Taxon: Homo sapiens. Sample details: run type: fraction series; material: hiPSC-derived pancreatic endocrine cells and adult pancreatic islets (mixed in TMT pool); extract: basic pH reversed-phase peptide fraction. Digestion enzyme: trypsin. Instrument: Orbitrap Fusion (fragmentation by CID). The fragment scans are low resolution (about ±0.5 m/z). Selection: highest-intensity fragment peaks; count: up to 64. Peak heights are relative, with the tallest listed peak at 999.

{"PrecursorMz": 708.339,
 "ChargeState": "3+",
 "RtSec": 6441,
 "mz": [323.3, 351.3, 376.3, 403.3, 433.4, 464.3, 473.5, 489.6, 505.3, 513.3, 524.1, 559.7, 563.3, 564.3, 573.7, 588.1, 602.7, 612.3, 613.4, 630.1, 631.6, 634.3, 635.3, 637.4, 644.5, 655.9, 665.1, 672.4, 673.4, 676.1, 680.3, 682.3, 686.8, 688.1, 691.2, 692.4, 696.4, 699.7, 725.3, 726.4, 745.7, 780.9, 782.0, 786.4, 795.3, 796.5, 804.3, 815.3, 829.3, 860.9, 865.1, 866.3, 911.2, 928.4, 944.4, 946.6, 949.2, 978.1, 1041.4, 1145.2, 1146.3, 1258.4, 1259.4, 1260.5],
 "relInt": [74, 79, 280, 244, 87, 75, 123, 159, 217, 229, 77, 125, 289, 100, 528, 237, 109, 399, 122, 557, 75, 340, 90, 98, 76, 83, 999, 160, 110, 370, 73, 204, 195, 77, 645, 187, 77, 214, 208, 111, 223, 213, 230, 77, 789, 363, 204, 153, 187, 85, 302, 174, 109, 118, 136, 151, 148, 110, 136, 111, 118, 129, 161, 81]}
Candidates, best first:
1. [TMT6plex]-EYC[Carbamidomethyl]LPGPVLC[Carbamidomethyl]AAC[Carbamidomethyl]GGGGR (0.90)
Molecular formula: C86[13C]4H144N25[15N]O27S3
Monoisotopic mass: 2121.9961 Da
Bond coverage: 9 of 17
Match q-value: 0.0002
Source protein: Fanconi anemia core complex-associated protein 100 (FAAP100, Q0VG06)
Protein's organism: Homo sapiens
Neutral mass: 2121.995 Da
Ion assignments: y(5) (403.3), y(9)^2+ (433.4), y(10)^2+ (489.6), y(6) (563.3), y(6) 13C (564.3), y(12)^2+ (588.1), b(9)^2+ (630.1), y(7) (634.3), y(7) 13C (635.3), y(14)^2+ (665.1), b(3) (682.3), y(8)-NH3 (688.1), b(11)^2+ (745.7), b(12)^2+ (780.9), b(4) (795.3), b(13)^2+ (860.9), y(9) (865.1), y(9) 13C (866.3), b(16)^2+ (946.6)